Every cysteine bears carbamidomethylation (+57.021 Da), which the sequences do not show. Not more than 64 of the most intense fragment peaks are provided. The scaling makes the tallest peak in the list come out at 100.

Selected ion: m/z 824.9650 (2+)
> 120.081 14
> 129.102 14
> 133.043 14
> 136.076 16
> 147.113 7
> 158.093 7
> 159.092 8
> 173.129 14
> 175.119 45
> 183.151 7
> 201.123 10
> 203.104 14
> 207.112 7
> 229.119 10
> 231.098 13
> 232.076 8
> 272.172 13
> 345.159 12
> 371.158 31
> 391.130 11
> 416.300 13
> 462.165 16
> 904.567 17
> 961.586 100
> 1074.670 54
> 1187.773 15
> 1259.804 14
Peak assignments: 175.119 -> y1 | 416.300 -> y3 | 904.567 -> y7 | 961.586 -> y8 | 1074.670 -> y9 | 231.098 -> b2 | 391.130 -> b3 | 462.165 -> b4 | 158.093 -> y1-NH3 | 203.104 -> a2 | 201.123 -> LD-CO internal | 229.119 -> LD internal | 232.076 -> CA internal | 345.159 -> CAL internal | 120.081 -> immonium F | 133.043 -> immonium C(cam)
Shortlist:
#1 TECALLGFLLDLKR [almost certain, 99%]
Intensity explained: 71%
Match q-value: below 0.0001
Protein match: Plasma membrane calcium-transporting ATPase 1 (Atp2b1, G5E829)
Location: 545-558
Neutral mass: 1647.915 Da
Order not shown by the fragments: T1-E2, F8-D11, L12-K13

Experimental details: Material from Mus musculus was analysed. Recorded for this sample: strain: GAN-KP gastric cancer cells; material: extracellular vesicles from conditioned medium. The digesting enzyme was trypsin. These spectra were measured on Q Exactive.